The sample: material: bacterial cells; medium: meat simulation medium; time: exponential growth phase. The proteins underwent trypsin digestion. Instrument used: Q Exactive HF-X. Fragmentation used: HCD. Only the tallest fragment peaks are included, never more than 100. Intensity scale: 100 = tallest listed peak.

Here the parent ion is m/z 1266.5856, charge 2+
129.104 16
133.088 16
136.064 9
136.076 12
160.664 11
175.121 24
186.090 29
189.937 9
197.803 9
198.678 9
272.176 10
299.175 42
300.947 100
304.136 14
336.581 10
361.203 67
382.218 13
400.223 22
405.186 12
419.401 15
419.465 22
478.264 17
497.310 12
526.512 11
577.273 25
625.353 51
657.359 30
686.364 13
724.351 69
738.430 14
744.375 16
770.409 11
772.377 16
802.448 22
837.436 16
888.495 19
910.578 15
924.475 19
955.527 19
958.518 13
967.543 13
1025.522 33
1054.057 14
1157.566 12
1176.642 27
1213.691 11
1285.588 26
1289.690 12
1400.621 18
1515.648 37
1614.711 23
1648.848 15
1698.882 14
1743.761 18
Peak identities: {"175.121": "y1 +R", "361.203": "y2 +W", "577.273": "y4 +TD", "724.351": "y5 +F", "837.436": "y6 +I", "924.475": "y7 +S", "1025.522": "y8 +T", "1285.588": "y10 +EM", "1400.621": "y11 +D", "1515.648": "y12 +D", "1614.711": "y13 +V", "1743.761": "y14 +E", "186.090": "b2 +NA", "299.175": "b3 +L", "400.223": "b4 +T", "382.218": "b4-H2O", "772.377": "b8-NH3"}
Assignment: NALTANGFEVDDEMTSIFTDWR, 99%
Modified residues: none
Formula: C110H162N28O39S
Calculated monoisotopic mass: 2531.1275 Da
Backbone bonds with an ion: 15 of 21
Source protein: Formate acetyltransferase (pflB, A0AAW9KBM5)
Protein's organism: Carnobacterium maltaromaticum
Observed mass: 2531.157 Da
Cleavage: one end was not made by the enzyme
Order not fixed by the main ion series: N1-A2, A5-F8, E13-M14, T19-D20